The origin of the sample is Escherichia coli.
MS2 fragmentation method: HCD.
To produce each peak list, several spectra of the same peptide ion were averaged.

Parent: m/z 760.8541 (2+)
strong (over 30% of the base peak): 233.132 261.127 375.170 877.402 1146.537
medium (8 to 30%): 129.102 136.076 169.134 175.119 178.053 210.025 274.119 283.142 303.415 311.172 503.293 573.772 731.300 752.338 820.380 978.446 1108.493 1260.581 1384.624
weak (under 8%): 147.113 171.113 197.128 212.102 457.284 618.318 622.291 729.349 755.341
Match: M[Oxidation]INPATGSDDLGGTR, probability 99%
Formula: C60H101N19O25S; Calculated monoisotopic mass: 1519.6937 Da; Explained intensity: 72%; Cleavages seen: 8 of 14; Order taken from the database: M1-I2, P4-A5, S8-D9, L11-T14
Fragment matches:
- int. LG, 171.113
- y1, 175.119
- b2-CH4SO, 197.128
- int. NP, 212.102
- a2, 233.132
- b2, 261.127
- int. NPA, 283.142
- b3-CH4SO, 311.172
- b3, 375.170
- y5, 503.293
- y12 2+, 573.772
- y6, 618.318
- prec-NH3 2+, 752.338
- y8, 820.380
- y9, 877.402
- y10, 978.446
- y12, 1146.537
- y13, 1260.581